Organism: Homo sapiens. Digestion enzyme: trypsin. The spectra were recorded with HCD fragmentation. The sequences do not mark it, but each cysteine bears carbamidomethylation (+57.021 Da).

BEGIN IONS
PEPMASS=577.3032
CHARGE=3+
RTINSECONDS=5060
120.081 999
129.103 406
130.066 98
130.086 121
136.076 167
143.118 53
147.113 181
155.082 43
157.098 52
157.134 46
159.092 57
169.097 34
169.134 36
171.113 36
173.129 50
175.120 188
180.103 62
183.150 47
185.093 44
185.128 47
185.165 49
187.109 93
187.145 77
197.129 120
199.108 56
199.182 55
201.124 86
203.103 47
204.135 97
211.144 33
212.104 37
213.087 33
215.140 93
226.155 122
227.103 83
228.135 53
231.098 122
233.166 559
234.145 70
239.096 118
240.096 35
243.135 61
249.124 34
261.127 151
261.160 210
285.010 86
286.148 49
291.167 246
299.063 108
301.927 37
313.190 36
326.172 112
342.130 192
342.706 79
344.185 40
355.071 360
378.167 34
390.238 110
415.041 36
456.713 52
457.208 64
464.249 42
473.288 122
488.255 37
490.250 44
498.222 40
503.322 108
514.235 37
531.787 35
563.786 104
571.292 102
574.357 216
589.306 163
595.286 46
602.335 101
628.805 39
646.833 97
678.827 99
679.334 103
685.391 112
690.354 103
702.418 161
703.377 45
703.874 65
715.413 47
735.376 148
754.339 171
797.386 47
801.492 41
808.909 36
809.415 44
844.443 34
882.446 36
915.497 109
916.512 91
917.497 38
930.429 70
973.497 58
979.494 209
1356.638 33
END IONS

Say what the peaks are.
y1 +K 147.11; y2 +S 234.15; y6 754.34; y7 +K 882.45; y8 +P 979.49; y8++ 490.25; y9++ +F 563.79; y11 +TE 1356.64; y11++ 678.83; y12++ +I 735.38; y13++ +F 808.91; b2 +LF 261.16; y1-H2O 129.10; y1-NH3 130.09; y4-CH4SO 464.25; y8-CH4SO 915.50; y9-CH4SO++ 531.79; y11-CH4SO++ 646.83; y12-CH4SO++ 703.38; a2 233.17; precursor-H2O+++ 571.29; int ITE-H2O 326.17; int ITE 344.19; int TEF 378.17; imm. F 120.08; y11++ isotope 679.33; y12-CH4SO++ isotope 703.87; y13++ isotope 809.42

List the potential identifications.
LFITEFPKPEFM(+15.99)SK (prob. 99%)

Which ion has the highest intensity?
m/z 120.081 is assigned as imm. F, that is, the immonium ion of phenylalanine.

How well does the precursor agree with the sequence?
Calculated m/z: 577.3005; error: +4.7 ppm.

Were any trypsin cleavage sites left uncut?
It has none.